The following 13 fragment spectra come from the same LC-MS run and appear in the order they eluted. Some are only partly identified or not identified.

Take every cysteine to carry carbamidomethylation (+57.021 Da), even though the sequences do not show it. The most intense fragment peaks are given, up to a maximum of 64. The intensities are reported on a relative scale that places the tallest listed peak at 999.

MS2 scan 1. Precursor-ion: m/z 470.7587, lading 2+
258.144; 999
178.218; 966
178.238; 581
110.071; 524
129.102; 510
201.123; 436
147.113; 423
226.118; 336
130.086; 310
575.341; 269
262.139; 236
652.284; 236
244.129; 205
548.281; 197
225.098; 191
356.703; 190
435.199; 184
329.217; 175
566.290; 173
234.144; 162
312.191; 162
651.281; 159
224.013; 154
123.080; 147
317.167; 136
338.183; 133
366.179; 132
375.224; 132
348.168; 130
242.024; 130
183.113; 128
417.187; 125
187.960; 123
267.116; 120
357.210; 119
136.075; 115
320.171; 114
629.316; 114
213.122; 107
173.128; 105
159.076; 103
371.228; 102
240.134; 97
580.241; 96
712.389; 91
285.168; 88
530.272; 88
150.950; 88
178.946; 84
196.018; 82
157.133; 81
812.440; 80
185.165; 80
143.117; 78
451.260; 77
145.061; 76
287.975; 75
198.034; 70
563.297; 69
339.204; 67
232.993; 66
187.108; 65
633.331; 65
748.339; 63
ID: EVHSLLDK
Probability correct: 0.98
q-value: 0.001
Ion assignments: 110.071 (imm H), 129.102 (y1-H2O+), 201.123 (a2+), 147.113 (y1+), 130.086 (y1-NH3+), 575.341 (y5+), 262.139 (y2+), 244.129 (y2-H2O+), 548.281 (b5-H2O+), 356.703 (y6++), 435.199 (b4-H2O+), 566.290 (b5+), 338.183 (a3+), 366.179 (b3+), 375.224 (y3+), 348.168 (b3-H2O+), 357.210 (y3-H2O+), 712.389 (y6+)

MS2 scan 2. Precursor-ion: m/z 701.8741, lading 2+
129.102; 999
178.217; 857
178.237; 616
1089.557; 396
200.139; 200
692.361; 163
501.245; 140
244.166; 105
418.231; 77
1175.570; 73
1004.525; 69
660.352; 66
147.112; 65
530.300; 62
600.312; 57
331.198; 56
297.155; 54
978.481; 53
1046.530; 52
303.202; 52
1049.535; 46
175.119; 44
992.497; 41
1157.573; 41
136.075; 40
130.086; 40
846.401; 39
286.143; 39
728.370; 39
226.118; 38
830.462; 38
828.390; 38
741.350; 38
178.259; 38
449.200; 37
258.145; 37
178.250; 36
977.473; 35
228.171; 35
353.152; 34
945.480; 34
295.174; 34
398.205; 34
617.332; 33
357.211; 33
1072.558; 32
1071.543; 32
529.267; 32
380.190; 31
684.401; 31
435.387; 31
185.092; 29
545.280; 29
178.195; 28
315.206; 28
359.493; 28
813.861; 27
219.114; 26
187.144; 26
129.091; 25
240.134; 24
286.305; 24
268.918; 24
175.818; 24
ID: VKETDAVIEDGVK
Probability correct: 0.90
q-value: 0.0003
Ion assignments: 129.102 (y1-H2O+), 418.231 (y4+), 1175.570 (y11+), 660.352 (y6+), 147.112 (y1+), 1046.530 (y10+), 303.202 (y3+), 1157.573 (b11+), 130.086 (y1-NH3+), 830.462 (y8+), 228.171 (b2+), 945.480 (y9+), 357.211 (b3+), 529.267 (y5-H2O+)

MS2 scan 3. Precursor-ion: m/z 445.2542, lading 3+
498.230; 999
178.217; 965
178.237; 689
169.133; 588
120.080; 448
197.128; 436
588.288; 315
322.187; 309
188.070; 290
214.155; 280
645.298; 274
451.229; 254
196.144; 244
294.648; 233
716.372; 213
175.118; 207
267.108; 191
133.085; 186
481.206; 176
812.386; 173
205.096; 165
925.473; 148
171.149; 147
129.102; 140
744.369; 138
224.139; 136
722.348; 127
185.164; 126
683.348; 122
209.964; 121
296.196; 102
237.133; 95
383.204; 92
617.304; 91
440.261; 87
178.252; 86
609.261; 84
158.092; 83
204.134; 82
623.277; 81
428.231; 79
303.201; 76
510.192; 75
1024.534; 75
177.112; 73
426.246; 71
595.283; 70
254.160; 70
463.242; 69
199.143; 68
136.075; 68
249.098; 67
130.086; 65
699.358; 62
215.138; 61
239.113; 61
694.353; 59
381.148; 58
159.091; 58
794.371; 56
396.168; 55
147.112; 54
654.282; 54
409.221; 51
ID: IPVVLENEHVGK
Probability correct: 0.90
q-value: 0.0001
Ion assignments: 812.386 (y7+), 925.473 (y8+), 129.102 (y1-H2O+), 683.348 (y6+), 440.261 (y4+), 204.134 (y2+), 303.201 (y3+), 1024.534 (y9+), 463.242 (y8++), 130.086 (y1-NH3+), 794.371 (y7-H2O+), 147.112 (y1+)
Probably mixed in: RPEDFVHEFR (3+), giving 175.118 (y1+), 254.160 (b2+), 322.187 (y2+), 383.204 (b3+), 451.229 (y3+), 498.230 (b4+), 588.288 (y4+), 645.298 (b5+), 744.369 (b6+)

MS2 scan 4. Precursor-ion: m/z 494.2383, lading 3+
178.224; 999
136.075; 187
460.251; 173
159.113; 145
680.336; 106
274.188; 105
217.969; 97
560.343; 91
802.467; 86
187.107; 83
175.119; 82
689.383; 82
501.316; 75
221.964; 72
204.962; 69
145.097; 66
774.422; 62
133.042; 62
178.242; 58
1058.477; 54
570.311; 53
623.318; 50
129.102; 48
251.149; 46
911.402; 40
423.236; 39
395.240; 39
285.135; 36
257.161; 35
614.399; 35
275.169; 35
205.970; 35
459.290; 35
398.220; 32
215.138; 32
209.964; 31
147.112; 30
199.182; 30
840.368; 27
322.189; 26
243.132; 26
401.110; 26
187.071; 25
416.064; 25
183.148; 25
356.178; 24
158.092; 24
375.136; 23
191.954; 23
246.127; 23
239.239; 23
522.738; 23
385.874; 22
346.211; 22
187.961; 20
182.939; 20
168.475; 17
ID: TALHFACGYGEVR
Probability correct: 0.99
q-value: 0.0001
Ion assignments: 136.075 (imm Y), 460.251 (y4+), 680.336 (y6+), 274.188 (y2+), 175.119 (y1+), 145.097 (a2+), 133.042 (imm C(cam)), 1058.477 (y9+), 623.318 (y5+), 911.402 (y8+), 423.236 (b4+), 395.240 (a4+), 257.161 (y2-NH3+), 398.220 (internal LHF), 840.368 (y7+), 322.189 (internal ALH), 158.092 (y1-NH3+)

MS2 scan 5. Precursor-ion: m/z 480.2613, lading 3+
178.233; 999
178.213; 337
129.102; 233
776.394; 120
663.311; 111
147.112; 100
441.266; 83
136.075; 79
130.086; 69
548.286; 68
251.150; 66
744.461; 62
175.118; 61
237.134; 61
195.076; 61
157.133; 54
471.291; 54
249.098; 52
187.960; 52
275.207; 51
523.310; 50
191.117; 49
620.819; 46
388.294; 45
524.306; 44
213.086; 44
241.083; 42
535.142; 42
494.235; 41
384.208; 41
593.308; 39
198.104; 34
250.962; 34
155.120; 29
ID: [-17.0265]-QEAFVHLQDLKK
Probability correct: 0.90
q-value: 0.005
Ion assignments: 129.102 (y1-H2O+), 147.112 (y1+), 441.266 (y7++), 130.086 (y1-NH3+), 744.461 (y6+), 275.207 (y2+), 388.294 (y3+), 213.086 (a2+), 241.083 (b2+)

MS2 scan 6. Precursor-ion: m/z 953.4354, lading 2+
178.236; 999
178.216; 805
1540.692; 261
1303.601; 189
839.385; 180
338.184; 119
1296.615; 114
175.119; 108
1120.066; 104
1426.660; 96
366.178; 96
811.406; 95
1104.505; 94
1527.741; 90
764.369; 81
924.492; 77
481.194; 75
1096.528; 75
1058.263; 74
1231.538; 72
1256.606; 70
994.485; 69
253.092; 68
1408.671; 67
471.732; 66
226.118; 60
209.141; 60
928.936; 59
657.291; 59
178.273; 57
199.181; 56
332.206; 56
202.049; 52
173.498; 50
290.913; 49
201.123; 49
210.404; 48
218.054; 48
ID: DIHDENEEISYTWVR
Probability correct: 0.90
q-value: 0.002
Ion assignments: 1540.692 (y12+), 839.385 (y13++), 338.184 (a3+), 1296.615 (y10+), 175.119 (y1+), 366.178 (b3+), 811.406 (y6+), 924.492 (y7+), 201.123 (a2+)

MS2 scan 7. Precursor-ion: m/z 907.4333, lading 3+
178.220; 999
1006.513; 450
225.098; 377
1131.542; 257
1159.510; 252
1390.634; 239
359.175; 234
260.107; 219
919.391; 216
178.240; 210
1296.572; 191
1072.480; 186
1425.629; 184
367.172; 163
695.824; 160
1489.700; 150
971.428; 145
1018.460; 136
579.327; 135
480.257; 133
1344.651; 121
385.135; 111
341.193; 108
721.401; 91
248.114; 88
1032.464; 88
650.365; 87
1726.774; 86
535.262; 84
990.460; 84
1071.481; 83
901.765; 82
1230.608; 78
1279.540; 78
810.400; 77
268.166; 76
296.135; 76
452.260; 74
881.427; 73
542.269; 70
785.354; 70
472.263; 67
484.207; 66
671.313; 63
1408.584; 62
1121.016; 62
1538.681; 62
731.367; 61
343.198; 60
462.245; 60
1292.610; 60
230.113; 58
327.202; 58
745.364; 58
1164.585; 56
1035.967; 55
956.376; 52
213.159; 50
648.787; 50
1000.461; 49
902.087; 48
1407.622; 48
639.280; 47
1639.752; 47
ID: HSAALVAACISTIEHSTWNESNHGK
Probability correct: 0.99
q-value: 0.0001
Ion assignments: 225.098 (b2+), 1159.510 (y10+), 1296.572 (y11+), 1072.480 (y9+), 1425.629 (y12+), 367.172 (b4+), 971.428 (y8+), 579.327 (b6+), 480.257 (b5+), 341.193 (y3+), 721.401 (b8+), 650.365 (b7+), 1726.774 (y15+), 1071.481 (y19++), 901.765 (p-NH3+++), 1279.540 (y11-NH3+), 296.135 (b3+), 452.260 (a5+), 881.427 (b9+), 542.269 (y5+), 785.354 (y7+), 671.313 (y6+), 1408.584 (y12-NH3+), 1121.016 (y20++), 1538.681 (y13+), 343.198 (internal SAAL), 462.245 (b5-H2O+), 230.113 (internal SAA), 1164.585 (b12-H2O+), 1035.967 (y18++), 213.159 (internal LV), 648.787 (y11++), 1000.461 (y17++), 1407.622 (y12-H2O+), 1639.752 (y14+)

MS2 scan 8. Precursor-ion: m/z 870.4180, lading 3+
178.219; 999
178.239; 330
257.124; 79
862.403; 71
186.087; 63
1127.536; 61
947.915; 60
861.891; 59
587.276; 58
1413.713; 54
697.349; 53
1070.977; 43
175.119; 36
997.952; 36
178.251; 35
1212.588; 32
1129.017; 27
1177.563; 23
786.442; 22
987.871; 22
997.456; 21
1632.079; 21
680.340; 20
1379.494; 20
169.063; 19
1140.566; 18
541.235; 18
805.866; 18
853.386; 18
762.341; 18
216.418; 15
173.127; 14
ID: GQAVLFVGDISYADTYPDHDNRR
Probability correct: 0.90
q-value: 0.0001
Ion assignments: 257.124 (b3+), 186.087 (b2+), 1127.536 (y19++), 947.915 (y16++), 861.891 (y14++), 587.276 (y9++), 697.349 (y5+), 1070.977 (y18++), 175.119 (y1+), 997.952 (y17++ isotope), 1212.588 (y21++), 997.456 (y17++), 169.063 (b2-NH3+), 853.386 (y14-NH3++)

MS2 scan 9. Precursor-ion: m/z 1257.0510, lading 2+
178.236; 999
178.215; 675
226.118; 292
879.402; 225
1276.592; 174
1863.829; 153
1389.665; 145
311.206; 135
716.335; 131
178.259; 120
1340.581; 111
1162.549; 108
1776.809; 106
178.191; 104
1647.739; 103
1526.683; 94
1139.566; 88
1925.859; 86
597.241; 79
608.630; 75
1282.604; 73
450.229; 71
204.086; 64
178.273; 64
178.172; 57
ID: GPAICSSEEELNSM[+15.9949]IYSYQYR
Probability correct: 0.60
Next best: anything else (0.40)
Ion assignments: 226.118 (b3+), 879.402 (y6+), 1276.592 (y10-CH4SO+), 1863.829 (y15-CH4SO+), 716.335 (y5+), 1340.581 (y10+), 1162.549 (y9-CH4SO+), 1776.809 (y14-CH4SO+)

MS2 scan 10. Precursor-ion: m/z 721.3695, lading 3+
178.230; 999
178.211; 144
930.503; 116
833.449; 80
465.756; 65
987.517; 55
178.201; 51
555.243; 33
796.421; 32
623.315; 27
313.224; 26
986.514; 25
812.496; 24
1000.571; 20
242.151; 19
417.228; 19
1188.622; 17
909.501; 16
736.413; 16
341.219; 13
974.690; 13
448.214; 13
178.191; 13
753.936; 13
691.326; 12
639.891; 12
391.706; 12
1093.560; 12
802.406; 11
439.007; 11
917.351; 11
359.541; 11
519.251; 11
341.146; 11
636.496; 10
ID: LKPENVDICYPPIFQSGGK
Probability correct: 0.90
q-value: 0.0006
Ion assignments: 930.503 (y9+), 833.449 (y8+), 465.756 (y9++), 796.421 (b7+), 623.315 (y6+), 417.228 (y8++), 909.501 (b8+), 1093.560 (y10+)

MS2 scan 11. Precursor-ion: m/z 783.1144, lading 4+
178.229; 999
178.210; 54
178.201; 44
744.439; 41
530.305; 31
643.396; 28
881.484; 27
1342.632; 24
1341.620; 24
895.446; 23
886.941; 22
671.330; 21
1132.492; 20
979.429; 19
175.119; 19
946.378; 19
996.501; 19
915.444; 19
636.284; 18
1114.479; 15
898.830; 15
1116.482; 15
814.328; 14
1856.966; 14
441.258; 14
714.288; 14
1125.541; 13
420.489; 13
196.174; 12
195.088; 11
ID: [+42.0106]-MEHGSFTNVSHASFTLSEEDHTLANAVR
Probability correct: 0.90
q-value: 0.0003
Ion assignments: 744.439 (y7+), 530.305 (y5+), 643.396 (y6+), 881.484 (y8+), 1342.632 (y12+ isotope), 1341.620 (y12+), 895.446 (y16++), 886.941 (y16-NH3++), 671.330 (y12++), 1132.492 (b10+), 175.119 (y1+), 946.378 (b8+), 1114.479 (b10-H2O+), 1116.482 (b20-NH3++), 814.328 (b7-H2O+), 441.258 (y8++)

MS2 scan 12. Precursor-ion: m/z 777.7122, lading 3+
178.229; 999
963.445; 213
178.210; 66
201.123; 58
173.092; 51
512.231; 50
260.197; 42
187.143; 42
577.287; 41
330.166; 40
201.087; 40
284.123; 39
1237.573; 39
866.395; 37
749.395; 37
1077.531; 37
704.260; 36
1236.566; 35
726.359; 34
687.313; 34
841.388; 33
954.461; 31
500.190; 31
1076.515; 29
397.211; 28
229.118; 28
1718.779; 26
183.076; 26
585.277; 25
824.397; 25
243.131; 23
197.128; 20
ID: EATLDILTTHCIPSAMSDDLK
Probability correct: 0.90
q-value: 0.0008
Ion assignments: 963.445 (y9+), 173.092 (a2+), 512.231 (b5-H2O+), 260.197 (y2+), 577.287 (y5+), 330.166 (internal TLD), 201.087 (b2+), 284.123 (b3-H2O+), 1237.573 (y11+ isotope), 866.395 (y8+), 1236.566 (y11+), 687.313 (y12++), 500.190 (internal TTHC), 397.211 (b4-H2O+), 183.076 (b2-H2O+)

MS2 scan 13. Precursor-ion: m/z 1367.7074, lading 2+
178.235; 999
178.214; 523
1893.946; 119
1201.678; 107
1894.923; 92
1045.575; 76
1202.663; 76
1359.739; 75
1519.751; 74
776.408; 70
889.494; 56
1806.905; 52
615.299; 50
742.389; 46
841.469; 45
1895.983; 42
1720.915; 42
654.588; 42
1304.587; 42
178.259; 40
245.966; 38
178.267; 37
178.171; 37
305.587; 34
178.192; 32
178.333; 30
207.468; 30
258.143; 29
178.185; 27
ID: ILKEEEVSSSLCSAGVGVISCIIQR
Probability correct: 0.90
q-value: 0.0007
Ion assignments: 1893.946 (y18+), 1201.678 (y11+), 1045.575 (y9+), 1359.739 (y13+), 1519.751 (y14+), 776.408 (y6+), 889.494 (y7+), 1806.905 (y17+), 742.389 (b6+), 841.469 (b7+)

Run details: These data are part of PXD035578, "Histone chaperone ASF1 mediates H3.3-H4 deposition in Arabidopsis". This one is from Arabidopsis thaliana. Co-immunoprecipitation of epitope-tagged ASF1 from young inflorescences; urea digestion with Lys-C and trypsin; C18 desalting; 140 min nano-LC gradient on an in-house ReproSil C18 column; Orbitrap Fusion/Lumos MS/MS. Experimental condition: strain: Col-0; method: IP-MS, 140 min gradient, Orbitrap. Proteins were proteolysed with trypsin. The experiment used HCD for fragmentation.